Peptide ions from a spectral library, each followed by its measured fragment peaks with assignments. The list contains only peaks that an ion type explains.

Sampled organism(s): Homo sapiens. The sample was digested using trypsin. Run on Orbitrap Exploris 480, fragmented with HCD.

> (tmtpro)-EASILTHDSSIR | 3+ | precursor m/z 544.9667
110.071 77 imm. H
112.087 9 imm. R-NH3
158.092 11 y1-NH3
175.119 52 y1
239.113 7 internal TH
253.093 14 internal HD
305.214 23 intact tag
357.679 37 y6^2+
399.199 5 y7-H2O^2+
408.203 12 y7^2+
434.256 16 b1
462.266 52 y4
505.294 27 b2
564.329 8 a3
574.315 22 b3-H2O
577.293 65 y5
592.325 100 b3
677.416 15 a4
687.397 19 b4-H2O
705.409 63 b4
714.352 57 y6
790.501 5 a5
797.390 7 y7-H2O
798.374 5 y7-NH3
815.398 73 y7
818.493 19 b5
901.528 6 b6-H2O
919.539 6 b6
928.484 36 y8
1041.571 5 y9
1199.642 7 y11
Match confidence: firm

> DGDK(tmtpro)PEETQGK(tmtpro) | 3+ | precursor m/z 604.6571
145.061 6 a2
173.055 13 b2
199.107 31 internal PE-CO
226.163 5 y1^2+
227.102 50 internal PE
230.113 7 internal TQ
254.674 4 y2^2+
259.092 3 internal EE
270.072 3 b3-H2O
288.082 12 b3
305.214 62 intact tag
356.145 28 internal PEE
409.222 5 b5^2+
451.319 34 y1
457.191 5 internal PEET
508.341 100 y2
530.362 5 internal K(tmtpro)P
537.790 7 y7-H2O^2+
546.795 8 y7^2+
548.336 10 internal DK(tmtpro)
618.391 4 y3-H2O
619.372 26 y3-NH3
636.399 36 y3
692.389 24 a4
702.370 5 b4-H2O
720.384 78 b4
737.447 37 y4
848.479 7 y5-H2O
866.490 13 y5
946.478 5 b6
977.522 3 y6-H2O
995.531 7 y6
1075.519 4 b7
1092.586 6 y7
Match confidence: firm

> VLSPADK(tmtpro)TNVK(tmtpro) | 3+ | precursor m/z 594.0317
185.164 22 a2
213.159 21 b2
256.129 6 internal SPA
284.123 9 internal PAD
305.214 62 intact tag
451.319 100 y1
468.276 19 b5
550.387 23 y2
599.391 11 y5^2+
656.906 12 y6^2+
664.431 10 y3
692.426 8 y7^2+
716.427 6 internal PADK(tmtpro)
740.951 14 y8^2+
765.479 8 y4
784.465 11 y9^2+
Match confidence: firm